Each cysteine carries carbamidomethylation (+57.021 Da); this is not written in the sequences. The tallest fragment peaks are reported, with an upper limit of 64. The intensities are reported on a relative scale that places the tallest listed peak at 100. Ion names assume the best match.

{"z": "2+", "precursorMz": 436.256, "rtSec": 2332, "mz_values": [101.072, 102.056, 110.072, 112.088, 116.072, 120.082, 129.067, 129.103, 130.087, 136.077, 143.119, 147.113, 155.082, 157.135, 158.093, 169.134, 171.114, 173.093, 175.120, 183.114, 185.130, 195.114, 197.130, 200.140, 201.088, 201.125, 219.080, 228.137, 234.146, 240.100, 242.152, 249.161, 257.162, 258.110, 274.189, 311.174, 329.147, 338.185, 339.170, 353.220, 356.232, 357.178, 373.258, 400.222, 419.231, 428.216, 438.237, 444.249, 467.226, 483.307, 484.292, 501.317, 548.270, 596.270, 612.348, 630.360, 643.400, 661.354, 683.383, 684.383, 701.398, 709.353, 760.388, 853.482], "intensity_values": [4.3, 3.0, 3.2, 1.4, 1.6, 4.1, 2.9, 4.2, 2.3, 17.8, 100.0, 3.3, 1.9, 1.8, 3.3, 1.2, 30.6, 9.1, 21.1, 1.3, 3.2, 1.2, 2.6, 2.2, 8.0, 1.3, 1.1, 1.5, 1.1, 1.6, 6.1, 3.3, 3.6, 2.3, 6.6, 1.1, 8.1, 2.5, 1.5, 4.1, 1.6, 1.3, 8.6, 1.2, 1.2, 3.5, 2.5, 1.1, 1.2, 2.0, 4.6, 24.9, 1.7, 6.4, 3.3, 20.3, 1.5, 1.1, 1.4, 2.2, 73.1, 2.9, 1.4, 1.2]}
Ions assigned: 175.120: y1 +R, 274.189: y2 +V, 373.258: y3 +V, 501.317: y4 +Q, 630.360: y5 +E, 701.398: y6 +A, 171.114: b2 +GI, 242.152: b3 +A, 158.093: y1-NH3, 257.162: y2-NH3, 356.232: y3-NH3, 483.307: y4-H2O, 484.292: y4-NH3, 612.348: y5-H2O, 683.383: y6-H2O, 143.119: a2, 157.135: IA-CO internal, 173.093: AE-CO internal, 185.130: IA internal, 200.140: QV-CO internal, 201.088: AE internal, 228.137: QV internal, 240.100: EQ-H2O internal, 258.110: EQ internal, 329.147: AEQ internal, 339.170: EQV-H2O internal, 357.178: EQV internal, 428.216: AEQV internal, 101.072: Q immonium, 102.056: E immonium, 112.088: R-NH3 immonium
Peptide call: GIAEQVVR 0.99
Theoretical neutral mass: 870.4923 Da
Explained intensity: 81%
Backbone bonds with an ion: 6 of 7
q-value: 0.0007
Protein: NAD-dependent epimerase/dehydratase domain-containing protein (CAALFM_C301610WA, A0A1D8PJA6)
Location: 183-190
Protein's organism: Candida albicans
Precursor neutral mass: 870.497 Da
Stretches of unproven order: G1-I2

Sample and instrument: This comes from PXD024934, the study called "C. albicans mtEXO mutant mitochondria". The sample is from Candida albicans. The sample: material: isolated mitochondria; extract: FASP trypsin digest. The sample was digested using trypsin. Acquisition: HCD on LTQ Orbitrap Elite.